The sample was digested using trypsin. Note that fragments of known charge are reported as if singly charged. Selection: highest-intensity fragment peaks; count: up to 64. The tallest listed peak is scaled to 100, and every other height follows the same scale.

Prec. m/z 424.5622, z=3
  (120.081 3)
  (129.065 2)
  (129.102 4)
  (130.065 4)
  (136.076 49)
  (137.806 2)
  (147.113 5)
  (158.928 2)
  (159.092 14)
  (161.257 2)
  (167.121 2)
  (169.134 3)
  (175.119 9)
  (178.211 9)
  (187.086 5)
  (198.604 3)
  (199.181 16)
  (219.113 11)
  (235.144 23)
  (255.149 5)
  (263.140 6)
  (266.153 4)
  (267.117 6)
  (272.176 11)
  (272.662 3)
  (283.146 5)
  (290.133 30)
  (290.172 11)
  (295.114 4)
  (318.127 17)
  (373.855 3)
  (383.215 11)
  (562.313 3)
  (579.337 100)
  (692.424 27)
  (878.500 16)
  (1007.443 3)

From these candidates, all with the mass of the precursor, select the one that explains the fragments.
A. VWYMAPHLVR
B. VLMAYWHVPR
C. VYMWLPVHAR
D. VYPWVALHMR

Candidate C, VYMWLPVHAR. Match counts for b and y ions: 2 for A, 2 for B, 7 for C and 2 for D.

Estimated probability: 0.99
Fragment matches:
y1	175.119
y3	383.215
y5	579.337
y5^2+	290.172
y6	692.424
y7	878.500
b2	263.140
y5-NH3	562.313
a2	235.144
internal YM-CO	267.117
internal MW-CO	290.133
internal YM	295.114
internal MW	318.127
immonium Y	136.076
immonium W	159.092